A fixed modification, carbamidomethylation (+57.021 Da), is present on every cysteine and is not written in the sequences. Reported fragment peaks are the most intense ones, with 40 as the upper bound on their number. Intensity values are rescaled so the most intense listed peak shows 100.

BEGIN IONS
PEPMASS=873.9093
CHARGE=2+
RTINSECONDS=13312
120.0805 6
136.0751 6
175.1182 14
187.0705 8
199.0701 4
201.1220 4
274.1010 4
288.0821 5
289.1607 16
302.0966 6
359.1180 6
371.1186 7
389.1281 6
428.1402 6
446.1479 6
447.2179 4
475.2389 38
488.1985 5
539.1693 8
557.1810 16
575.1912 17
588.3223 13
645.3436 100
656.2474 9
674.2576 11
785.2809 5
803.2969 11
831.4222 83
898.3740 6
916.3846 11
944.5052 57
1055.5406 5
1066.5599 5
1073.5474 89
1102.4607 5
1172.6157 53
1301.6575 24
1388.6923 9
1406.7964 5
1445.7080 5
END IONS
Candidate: ADDGSEVELWGLWNR
How sure: 99%
Mods: none
Calculated monoisotopic mass: 1745.8009 Da
Share of listed intensity explained: 92%
Backbone bonds with an ion: 13 of 14
Precursor neutral mass: 1745.804 Da
Labelled peaks:
645.3436: y5
1073.5474: y8
831.4222: y6
944.5052: y7
1172.6157: y9
475.2389: y3
1301.6575: y10
575.1912: b6
557.1810: b6-H2O
289.1607: y2
175.1182: y1
588.3223: y4
674.2576: b7
803.2969: b8
916.3846: b9
656.2474: b7-H2O
1388.6923: y11
187.0705: b2
898.3740: b9-H2O
359.1180: b4
428.1402: b5-H2O
446.1479: b5
389.1281: int(DGSE)
302.0966: b3
1445.7080: y12
1102.4607: b10
1055.5406: y8-H2O
288.0821: int(DDG)
274.1010: a3

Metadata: Experimental condition: organism: Synechococcus; treatment: cyanophage infection. Enzyme: trypsin. The fragmentation method was HCD, and the measurements were made on Q Exactive.